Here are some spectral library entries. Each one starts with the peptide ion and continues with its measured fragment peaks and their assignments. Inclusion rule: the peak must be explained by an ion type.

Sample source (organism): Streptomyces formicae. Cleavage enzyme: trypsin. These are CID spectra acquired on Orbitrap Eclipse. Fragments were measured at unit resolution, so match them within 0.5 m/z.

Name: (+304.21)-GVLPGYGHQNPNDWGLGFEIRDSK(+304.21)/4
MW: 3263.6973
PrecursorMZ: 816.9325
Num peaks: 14
538.4 651 y(2)
574.4 450 b(3)
607.3 593 b(9)²⁺
664.4 578 b(10)²⁺
700.5 936 a(5)
728.7 153 b(5)
806.4 403 y(11)²⁺
891.5 164 b(6)
910.1 431 b(22)³⁺
948.7 402 b(7)
949.7 137 b(7) M+1
970.0 999 y(14)²⁺
1026.5 372 y(15)²⁺
1090.6 207 y(16)²⁺
Confidence in the match: very strong

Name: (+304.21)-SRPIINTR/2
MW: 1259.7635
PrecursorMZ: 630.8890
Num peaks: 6
548.4 85 b(2)
622.4 999 precursor-H2O²⁺
713.5 116 y(6)
1058.7 23 a(7)
1086.7 68 b(7)
1087.7 41 b(7) M+1
Confidence in the match: strong

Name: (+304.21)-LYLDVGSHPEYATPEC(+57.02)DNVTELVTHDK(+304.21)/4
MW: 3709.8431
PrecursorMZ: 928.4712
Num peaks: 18
451.4 392 y(1)
566.3 391 y(2)
703.4 556 y(3)
730.5 316 y(10)²⁺
804.5 761 y(4)
805.4 339 y(4) M+1
809.5 751 b(4)
810.5 378 b(4) M+1
825.5 306 b(12)²⁺
841.8 427 y(19)³⁺
867.0 538 b(13)-H2O²⁺
876.4 999 b(13)²⁺
968.5 648 y(23)³⁺
981.4 797 y(14)²⁺
1052.6 372 b(7)
1053.6 226 b(7) M+1
1189.7 436 b(8)
1262.1 869 y(19)²⁺
Confidence in the match: very strong

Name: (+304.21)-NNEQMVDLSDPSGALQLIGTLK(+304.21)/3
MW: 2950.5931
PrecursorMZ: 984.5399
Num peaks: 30
451.3 719 y(1)
452.3 118 y(1) M+1
564.4 230 y(2)
665.5 218 y(3)
666.5 85 y(3) M+1
704.5 286 y(4)-H2O
722.6 684 y(4)
723.5 243 y(4) M+1
751.5 77 y(12)²⁺
790.3 80 b(4)
817.6 151 y(5)-H2O
835.6 256 y(5)
836.5 88 y(5) M+1
921.5 120 b(5)
938.6 89 b(15)²⁺
1020.6 270 b(6)
1021.6 173 b(6) M+1
1059.5 999 b(17)²⁺
1116.1 644 b(18)²⁺
1135.5 122 b(7)
1136.6 77 b(7) M+1
1144.1 103 b(19)²⁺
1195.1 228 b(20)²⁺
1248.6 327 b(8)
1249.6 165 b(8) M+1
1251.6 109 b(21)²⁺
1335.7 268 b(9)
1336.7 175 b(9) M+1
1450.7 369 b(10)
1451.7 387 b(10) M+1
Confidence in the match: very strong